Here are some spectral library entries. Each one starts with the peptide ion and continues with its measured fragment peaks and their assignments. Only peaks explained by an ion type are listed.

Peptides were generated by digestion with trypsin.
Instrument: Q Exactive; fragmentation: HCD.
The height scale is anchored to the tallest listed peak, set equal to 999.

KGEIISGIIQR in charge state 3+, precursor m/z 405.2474
158.092 148 y1-NH3
169.097 78 b2-NH3
173.128 82 int. IS-CO
175.119 861 y1
183.113 65 int. IS-H2O
186.124 56 b2
201.122 87 int. IS
240.134 95 int. ISG-H2O
242.151 93 int. IQ
258.145 145 int. ISG
286.150 179 y2-NH3
297.157 102 b3-H2O
300.155 53 int. GEI
303.178 355 y2
315.166 134 b3
399.232 57 y3-NH3
400.256 263 a4
410.240 74 b4-H2O
416.262 999 y3
428.250 450 b4
513.337 115 a5
529.349 117 y4
541.333 124 b5
586.368 313 y5
673.400 450 y6
685.389 192 b7
Estimated probability: 0.99

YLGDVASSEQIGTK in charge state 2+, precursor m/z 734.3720
129.102 191 y1-H2O
130.087 63 y1-NH3
136.076 999 immonium Y
147.113 129 y1
171.113 52 int. LG
187.109 75 int. DV-CO
215.104 68 int. DV
249.160 722 a2
272.126 87 int. GDV
277.154 201 b2
286.140 128 int. LGD
305.183 155 y3
400.218 319 int. QIGT
418.269 142 y4
432.175 43 int. SSEQ
449.205 89 b4
546.329 63 y5
675.369 38 y6
762.410 72 y7
849.432 169 y8
920.468 239 y9
1019.544 115 y10
1134.569 60 y11
1191.588 269 y12
Estimated probability: 0.99

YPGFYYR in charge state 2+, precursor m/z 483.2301
120.081 168 immonium F
127.087 83 int. PG-CO
136.076 962 immonium Y
155.082 205 int. PG
157.109 13 y1-H2O
158.092 64 y1-NH3
175.119 218 y1
177.103 32 int. GF-CO
205.097 14 int. GF
233.128 98 a2
261.124 32 b2
283.145 23 int. FY-CO
299.139 55 int. YY-CO
302.150 75 int. PGF
311.140 16 int. FY
318.145 15 b3
321.155 111 y2-NH3
327.132 27 int. YY
338.182 86 y2
368.160 56 int. GFY
401.698 177 y6++
437.218 62 a4
465.212 23 b4
501.246 194 y3
600.281 18 a5
628.278 13 b5
631.288 13 y4-NH3
648.314 249 y4
705.336 999 y5
785.355 22 y6-NH3
802.389 297 y6
Estimated probability: 0.99

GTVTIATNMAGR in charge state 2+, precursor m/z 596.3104
131.081 47 a2
141.066 87 b2-H2O
157.134 133 int. IA-CO
158.093 101 y1-NH3
159.077 122 b2
173.129 105 int. TV-CO
175.090 178 int. MA-CO
175.119 170 y1
183.113 108 int. TV-H2O
185.129 160 int. IA
187.144 233 int. TI-CO
197.129 55 int. TI-H2O
201.123 134 int. TV
203.085 81 int. MA
215.139 101 int. TI
232.140 66 y2
240.135 249 b3-H2O
246.091 35 int. NM
258.144 92 b3
287.136 41 int. ATN
303.176 51 y3
317.127 89 int. NMA
341.182 300 b4-H2O
359.193 123 b4
434.221 100 y4
454.268 52 b5-H2O
548.260 144 y5
649.310 329 y6
702.334 80 y7-H2O
703.319 52 y7-NH3
720.346 999 y7
833.429 335 y8
934.479 438 y9
1033.545 37 y10
Estimated probability: 0.99